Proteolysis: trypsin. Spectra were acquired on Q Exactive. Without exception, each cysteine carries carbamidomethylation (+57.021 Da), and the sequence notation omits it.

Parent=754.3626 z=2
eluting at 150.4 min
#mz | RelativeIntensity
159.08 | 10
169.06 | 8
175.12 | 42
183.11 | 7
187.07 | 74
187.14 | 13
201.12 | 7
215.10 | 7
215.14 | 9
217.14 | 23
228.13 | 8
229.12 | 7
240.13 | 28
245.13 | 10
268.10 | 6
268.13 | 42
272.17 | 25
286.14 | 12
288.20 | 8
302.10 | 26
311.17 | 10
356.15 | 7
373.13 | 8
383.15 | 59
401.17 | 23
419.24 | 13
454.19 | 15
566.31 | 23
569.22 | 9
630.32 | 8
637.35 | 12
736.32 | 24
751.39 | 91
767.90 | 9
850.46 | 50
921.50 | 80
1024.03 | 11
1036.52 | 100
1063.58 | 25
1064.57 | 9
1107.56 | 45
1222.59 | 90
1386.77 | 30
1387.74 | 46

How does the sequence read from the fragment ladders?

For the precursor at m/z 754.3626 in charge state 2+, the neutral mass is 1506.711 Da.

The y ions, taken from the C-terminus, build up from water plus a proton (19.018):
y1 175.12: +156.10 = R
y2 288.20: +113.08 = L/I
y3 419.24: +131.04 = M
y4 566.31: +147.07 = F
y5 637.35: +71.04 = A
y6 751.39: +114.04 = N
y7 850.46: +99.07 = V
y8 921.50: +71.04 = A
y9 1036.52: +115.02 = D
y10 1107.56: +71.04 = A
y11 1222.59: +115.03 = D
Mass difference, last y ion to MH+: 285.13 = possibly E + R, or V + W (order not shown)

b series (read from the N-terminus; start 1.007, a proton):
b 187.07: +186.06 = possibly W, or A + D, or E + G (order not shown)
b 286.14: +99.07 = V
b 401.17: +115.03 = D

Reading, N- to C-terminus: {186.06}VDADAVNAFMLR (unresolved stretches are given as masses). L = Leu or Ile.

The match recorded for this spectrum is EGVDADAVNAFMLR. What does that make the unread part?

- EG: calculated 186.064, observed 186.06
Whole peptide: calculated 1506.714 Da, measured 1506.711.

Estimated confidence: confident, 99%
Fragment ions:
159.08,a2+
169.06,b2-H2O+
175.12,y1+
187.07,b2+
215.10,int VD
217.14,int ML-CO
245.13,int ML
268.13,b3-H2O+
286.14,b3+
288.20,y2+
302.10,int DAD
373.13,int DADA
383.15,b4-H2O+
401.17,b4+
419.24,y3+
454.19,b5-H2O+
566.31,y4+
569.22,b6-H2O+
637.35,y5+
751.39,y6+
850.46,y7+
921.50,y8+
1036.52,y9+
1107.56,y10+
1222.59,y11+